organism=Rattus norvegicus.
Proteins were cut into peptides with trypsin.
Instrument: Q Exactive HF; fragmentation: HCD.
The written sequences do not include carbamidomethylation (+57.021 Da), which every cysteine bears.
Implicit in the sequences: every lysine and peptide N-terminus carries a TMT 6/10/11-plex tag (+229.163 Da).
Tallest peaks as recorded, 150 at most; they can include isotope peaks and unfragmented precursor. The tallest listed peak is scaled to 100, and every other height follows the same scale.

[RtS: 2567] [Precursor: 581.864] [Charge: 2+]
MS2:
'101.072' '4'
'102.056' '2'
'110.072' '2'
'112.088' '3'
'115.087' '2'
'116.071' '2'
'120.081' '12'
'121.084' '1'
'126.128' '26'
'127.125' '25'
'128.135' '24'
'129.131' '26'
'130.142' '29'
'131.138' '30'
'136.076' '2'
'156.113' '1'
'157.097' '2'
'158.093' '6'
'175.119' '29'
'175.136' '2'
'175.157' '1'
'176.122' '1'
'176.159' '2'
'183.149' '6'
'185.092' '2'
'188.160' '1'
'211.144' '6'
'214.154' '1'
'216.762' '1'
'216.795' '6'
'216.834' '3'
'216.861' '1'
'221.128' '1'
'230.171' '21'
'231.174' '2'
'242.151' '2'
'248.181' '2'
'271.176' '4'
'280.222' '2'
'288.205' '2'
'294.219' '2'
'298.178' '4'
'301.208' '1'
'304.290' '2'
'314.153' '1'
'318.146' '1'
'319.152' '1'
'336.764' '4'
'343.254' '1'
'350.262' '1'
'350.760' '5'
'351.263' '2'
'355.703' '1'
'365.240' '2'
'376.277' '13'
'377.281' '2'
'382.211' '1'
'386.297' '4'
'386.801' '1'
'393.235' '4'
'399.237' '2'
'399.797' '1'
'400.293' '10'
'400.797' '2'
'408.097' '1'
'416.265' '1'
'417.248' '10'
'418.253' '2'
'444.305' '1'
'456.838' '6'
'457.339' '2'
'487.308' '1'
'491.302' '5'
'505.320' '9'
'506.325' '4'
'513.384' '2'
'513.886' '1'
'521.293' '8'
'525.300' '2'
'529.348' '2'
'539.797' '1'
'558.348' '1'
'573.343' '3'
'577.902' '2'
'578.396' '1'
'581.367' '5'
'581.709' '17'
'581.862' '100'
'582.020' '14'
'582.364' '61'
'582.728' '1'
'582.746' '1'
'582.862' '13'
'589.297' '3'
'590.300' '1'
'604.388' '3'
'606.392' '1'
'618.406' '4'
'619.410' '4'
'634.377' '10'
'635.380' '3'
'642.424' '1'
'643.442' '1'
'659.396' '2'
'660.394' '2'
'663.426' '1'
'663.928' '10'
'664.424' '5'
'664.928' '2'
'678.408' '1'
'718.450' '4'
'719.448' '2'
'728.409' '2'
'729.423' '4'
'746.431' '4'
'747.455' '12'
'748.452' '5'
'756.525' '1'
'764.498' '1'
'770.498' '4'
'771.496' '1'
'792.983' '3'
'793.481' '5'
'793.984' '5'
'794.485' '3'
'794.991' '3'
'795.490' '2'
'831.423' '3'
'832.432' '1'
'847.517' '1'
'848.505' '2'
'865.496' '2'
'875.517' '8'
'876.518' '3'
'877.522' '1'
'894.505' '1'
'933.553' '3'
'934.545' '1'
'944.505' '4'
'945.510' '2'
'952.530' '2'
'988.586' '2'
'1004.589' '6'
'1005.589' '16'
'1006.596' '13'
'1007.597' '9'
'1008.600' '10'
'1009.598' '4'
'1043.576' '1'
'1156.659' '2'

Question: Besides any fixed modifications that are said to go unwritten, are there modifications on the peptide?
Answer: No, nothing to report.

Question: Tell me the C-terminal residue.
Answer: R, that is, arginine.

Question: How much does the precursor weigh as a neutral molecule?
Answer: The neutral mass is 1161.713 Da, from (m/z − 1.00728) × 2.

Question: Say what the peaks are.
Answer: 101.072 (imm Q); 112.088 (imm R-NH3); 126.128 (reporter); 127.125 (reporter); 128.135 (reporter); 129.131 (reporter); 130.142 (reporter); 131.138 (reporter); 136.076 (imm Y); 158.093 (y1-NH3); 175.119 (y1); 176.122 (y1 iso1); 230.171 (tag ion); 231.174 (tag ion iso1); 271.176 (y2-NH3); 288.205 (y2); 365.240 (a1); 393.235 (b1); 399.237 (y3-NH3); 416.265 (y3); 521.293 (b2); 529.348 (y4); 573.343 (precursor-NH3++); 581.862 (precursor++); 582.364 (precursor++ iso1); 582.862 (precursor++ iso2); 606.392 (a3); 634.377 (b3); 635.380 (b3 iso1); 642.424 (y5); 747.455 (b4); 748.452 (b4 iso1); 770.498 (y6); 771.496 (y6 iso1); 875.517 (b5); 876.518 (b5 iso1); 877.522 (b5 iso2); 988.586 (b6)

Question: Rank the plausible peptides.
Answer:
#1 YQLLQLR [almost certain]